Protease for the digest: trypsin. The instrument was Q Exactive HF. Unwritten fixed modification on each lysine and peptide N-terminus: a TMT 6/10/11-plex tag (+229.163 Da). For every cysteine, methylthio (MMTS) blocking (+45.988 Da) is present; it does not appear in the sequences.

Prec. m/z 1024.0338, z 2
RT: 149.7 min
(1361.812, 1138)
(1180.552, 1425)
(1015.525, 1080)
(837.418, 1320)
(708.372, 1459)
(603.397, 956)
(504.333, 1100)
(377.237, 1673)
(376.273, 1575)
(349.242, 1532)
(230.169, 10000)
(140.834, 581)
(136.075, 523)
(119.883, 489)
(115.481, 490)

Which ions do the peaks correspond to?
376.273 y1 +K, 504.333 y2 +Q, 603.397 y3 +V, 377.237 b1 +F, 708.372 b4 +TTE, 837.418 b5 +E, 1180.552 b8 +EVD, 349.242 a1, 1015.525 p-NH3++, 136.075 Y immonium, 230.169 whole tag

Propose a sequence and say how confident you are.
FTTEEEVDYTVQK [0.99]

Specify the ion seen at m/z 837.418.
What appears at m/z 837.418 is b5, namely the first 5 residues (FTTEE), charge 1+.

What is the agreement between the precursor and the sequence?
Theory gives m/z 1024.0354; the error is then -1.6 ppm.

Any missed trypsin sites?
There are none.

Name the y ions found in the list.
y1, y2 and y3.